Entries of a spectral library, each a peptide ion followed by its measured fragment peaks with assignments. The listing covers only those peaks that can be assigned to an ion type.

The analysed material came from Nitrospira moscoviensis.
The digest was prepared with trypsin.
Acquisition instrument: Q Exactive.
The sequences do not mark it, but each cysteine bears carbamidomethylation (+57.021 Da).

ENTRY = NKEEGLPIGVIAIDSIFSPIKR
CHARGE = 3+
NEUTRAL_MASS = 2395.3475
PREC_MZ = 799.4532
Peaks
175.118|33 (y1)
183.149|29 (LP-CO internal)
185.127|12 (IA internal)
211.143|18 (LP internal)
226.118|29 (b2-NH3)
243.144|23 (b2)
268.164|32 (GLP internal)
316.113|10 (EEG internal)
339.238|30 (PIK internal)
354.175|10 (b3-H2O)
367.232|35 (PIGV internal)
372.186|17 (b3)
384.696|12 (b7^2)
469.749|13 (b9^2)
480.316|18 (PIGVI internal)
513.350|32 (y4)
519.283|14 (b10^2)
551.353|18 (PIGVIA internal)
600.380|44 (y5)
653.322|11 (b6-H2O)
654.310|9 (b6-NH3)
671.333|43 (b6)
747.448|92 (y6)
860.531|24 (y7)
863.513|23 (y16^2)
864.012|29 (y16^2 M+1)
881.468|9 (b8)
938.489|41 (b9)
947.563|73 (y8)
1037.556|51 (b10)
1062.589|100 (y9)
1175.672|57 (y10)
1221.681|13 (b12)
1246.710|74 (y11)
1359.795|37 (y12)
1515.880|18 (y14)
1726.027|10 (y16)
Certainty: confident, 99%

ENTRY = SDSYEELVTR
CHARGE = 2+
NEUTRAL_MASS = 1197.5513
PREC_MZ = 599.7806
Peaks
84.045|17 (E-H2O immonium)
86.097|85 (L/I immonium)
136.075|84 (Y immonium)
175.071|48 (a2)
175.118|63 (y1)
203.066|100 (b2)
223.108|49 (SY-CO internal)
251.102|17 (SY internal)
259.138|15 (y2-NH3)
272.086|35 (b3-H2O)
276.165|33 (y2)
290.097|30 (b3)
375.230|35 (y3)
488.315|35 (y4)
617.362|80 (y5)
746.400|100 (y6)
996.496|55 (y8)
Certainty: confident, 99%

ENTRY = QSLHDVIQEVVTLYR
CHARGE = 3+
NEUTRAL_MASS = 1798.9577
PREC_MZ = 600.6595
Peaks
136.075|51 (Y immonium)
175.118|45 (y1)
215.138|33 (TL internal)
258.108|27 (QE internal)
321.155|27 (y2-NH3)
338.180|24 (y2)
552.313|73 (y4)
564.241|28 (b5-NH3)
651.383|100 (y5)
663.313|44 (b6-NH3)
680.341|41 (b6)
750.447|35 (y6)
776.399|32 (b7-NH3)
793.418|28 (b7)
879.485|40 (y7)
Certainty: confident, 99%

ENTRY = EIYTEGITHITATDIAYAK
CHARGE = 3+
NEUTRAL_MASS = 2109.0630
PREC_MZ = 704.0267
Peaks
147.112|22 (y1)
201.122|12 (y2-NH3)
215.138|100 (a2)
218.149|20 (y2)
225.122|7 (b2-H2O)
237.122|16 (YT-CO internal)
239.113|15 (TH internal)
243.133|16 (b2)
247.106|11 (YT-H2O internal)
251.150|7 (HI internal)
265.116|10 (YT internal)
288.117|10 (TEG internal)
352.197|8 (ITH internal)
381.212|22 (y3)
452.250|14 (y4)
565.333|11 (y5)
652.836|7 (y12^2)
737.897|7 (y14^2)
738.397|8 (y14^2 M+1)
781.412|8 (y7)
852.447|9 (y8)
953.485|29 (y9)
1066.569|19 (y10)
1203.631|8 (y11)
Certainty: confident, 99%